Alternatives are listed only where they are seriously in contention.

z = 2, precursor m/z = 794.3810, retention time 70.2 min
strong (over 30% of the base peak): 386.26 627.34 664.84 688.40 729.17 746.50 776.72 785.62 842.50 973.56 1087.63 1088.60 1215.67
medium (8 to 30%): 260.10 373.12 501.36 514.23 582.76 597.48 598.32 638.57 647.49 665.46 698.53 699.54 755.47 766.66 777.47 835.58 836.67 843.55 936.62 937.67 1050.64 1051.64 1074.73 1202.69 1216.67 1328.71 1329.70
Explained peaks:
386.26	y3
514.23	y4
627.34	y5
755.47	y6
842.50	y7
973.56	y8
1087.63	y9
1215.67	y10
1328.71	y11
664.84	y11^2
260.10	b2
373.12	b3
501.36	b4
746.50	b6
1202.69	b10
597.48	b5-18
598.32	b5-17
785.62	precursor-18^2
843.55	y7 iso1
1088.60	y9 iso1
1216.67	y10 iso1
1329.70	y11 iso1
Sequence: C[+57.0215]VLQNMSQLQC[+57.0215]AK[+8.0142] 0.99
Elemental formula: C57[13C]6H110N18[15N]2O21S3 | Theoretical neutral mass: 1586.7459 Da | Precursor error: +1.0 ppm | Share of listed intensity explained: 65% | Cleavages seen: 9 of 12 | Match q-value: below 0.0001 | From protein: Putative long chain fatty acid-CoA ligase VraA (NWMN_0123, A0A0H3K687) | Protein's organism: Staphylococcus aureus | Precursor neutral mass: 1586.747 Da

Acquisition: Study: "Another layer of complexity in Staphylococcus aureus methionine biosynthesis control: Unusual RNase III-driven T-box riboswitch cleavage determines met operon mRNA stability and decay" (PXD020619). The sample derives from Staphylococcus aureus subsp. aureus str. Newman. The proteins underwent trypsin digestion. Fragmentation was carried out by CID. MS2 resolution: low (0.5 m/z tolerance).